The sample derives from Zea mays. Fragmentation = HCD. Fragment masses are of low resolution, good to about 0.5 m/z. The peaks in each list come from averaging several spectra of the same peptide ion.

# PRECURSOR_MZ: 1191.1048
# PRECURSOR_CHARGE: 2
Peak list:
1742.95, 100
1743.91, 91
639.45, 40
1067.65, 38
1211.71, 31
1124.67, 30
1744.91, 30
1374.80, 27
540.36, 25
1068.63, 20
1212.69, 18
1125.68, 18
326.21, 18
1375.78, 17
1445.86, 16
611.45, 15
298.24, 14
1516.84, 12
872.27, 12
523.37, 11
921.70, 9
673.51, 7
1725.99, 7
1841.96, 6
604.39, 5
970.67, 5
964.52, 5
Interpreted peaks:
ion	m/z
y5	673.51
y8 +PLS	970.67
y9 +P	1067.65
y10 +G	1124.67
y11 +S	1211.71
y12 +Y	1374.80
y13 +A	1445.86
y14 +A	1516.84
y16 +PE	1742.95
y16^2	872.27
y17 +V	1841.96
y17^2	921.70
b5	540.36
b6 +V	639.45
y16-NH3	1725.99
b3-NH3	298.24
b5-NH3	523.37
a6	611.45
y9 iso1	1068.63
y10 iso1	1125.68
y11 iso1	1212.69
y12 iso1	1375.78
y16 iso1	1743.91
ID: SQVPQVPEAAYSGPPLSYYVTK 90%
Share of listed intensity explained: 91%
Bond coverage: 10 of 21
Order taken from the database: S1-Q5, P7-E8, P15-S17, Y18-K22